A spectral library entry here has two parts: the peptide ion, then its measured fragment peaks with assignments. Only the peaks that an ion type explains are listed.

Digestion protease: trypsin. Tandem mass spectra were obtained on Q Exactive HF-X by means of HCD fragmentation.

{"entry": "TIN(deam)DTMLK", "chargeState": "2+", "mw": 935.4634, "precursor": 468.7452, "mz_array": [129.104,130.088,147.115,187.147,197.131,205.103,215.142,233.099,260.200,314.103,332.113,391.244,409.218,463.156,492.292,607.320,704.342,722.349,835.437], "intensity_array": [9,5,10,100,2,2,9,2,9,5,13,3,3,6,8,5,2,41,3], "annotation": ["y1-H2O","y1-NH3","y1","a2","b2-H2O","int(TM-CO)","b2","int(TM)","y2","int(N(deam)DT-H2O)","int(N(deam)DT)","y3","y7-H2O^2","int(N(deam)DTM)","y4","y5","y6-H2O","y6","y7"]}
Certainty: 99%